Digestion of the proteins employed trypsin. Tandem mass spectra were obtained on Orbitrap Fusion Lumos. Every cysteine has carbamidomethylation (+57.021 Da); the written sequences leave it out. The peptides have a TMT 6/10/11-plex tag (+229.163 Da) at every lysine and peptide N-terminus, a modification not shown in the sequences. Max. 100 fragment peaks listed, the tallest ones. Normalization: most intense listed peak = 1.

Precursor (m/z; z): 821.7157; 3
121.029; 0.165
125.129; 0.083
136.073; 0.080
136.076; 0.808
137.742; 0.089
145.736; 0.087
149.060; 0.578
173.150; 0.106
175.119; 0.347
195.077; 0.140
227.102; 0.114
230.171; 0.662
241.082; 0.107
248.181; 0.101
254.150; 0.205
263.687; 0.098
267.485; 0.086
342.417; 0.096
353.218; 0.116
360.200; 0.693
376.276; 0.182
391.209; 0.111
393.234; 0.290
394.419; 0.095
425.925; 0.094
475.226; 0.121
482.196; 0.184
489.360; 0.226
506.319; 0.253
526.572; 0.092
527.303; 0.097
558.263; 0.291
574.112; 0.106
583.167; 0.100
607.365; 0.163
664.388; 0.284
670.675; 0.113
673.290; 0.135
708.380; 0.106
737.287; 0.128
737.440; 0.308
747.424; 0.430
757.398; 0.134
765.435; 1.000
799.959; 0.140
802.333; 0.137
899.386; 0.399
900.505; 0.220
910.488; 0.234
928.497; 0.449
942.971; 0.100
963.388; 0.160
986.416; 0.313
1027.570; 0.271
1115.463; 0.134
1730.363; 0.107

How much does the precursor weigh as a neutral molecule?
From (m/z − 1.00728) × 3 we get 2462.125 Da.

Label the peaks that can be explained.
{"y1": 175.119, "y4": 360.200, "y5": 475.226, "y7": 737.287, "y9": 963.388, "y9++": 482.196, "b1": 393.234, "b2": 506.319, "b3": 607.365, "b4": 664.388, "b5": 765.435, "b6": 928.497, "b7": 1027.570, "y6-CH4SO": 558.263, "y7-CH4SO": 673.290, "y8-CH4SO": 802.333, "y9-CH4SO": 899.386, "y10-CH4SO": 986.416, "y11-CH4SO": 1115.463, "b5-H2O": 747.424, "b6-H2O": 910.488, "a5": 737.440, "a6": 900.505, "internal PE": 227.102, "imm. Y": 136.076, "tag ion": 230.171}

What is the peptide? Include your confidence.
YLTGTYVQEESPEDM(ox)DAGGR
Estimated probability: 99%
Alternative assignments: nothing close

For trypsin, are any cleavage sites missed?
No missed sites.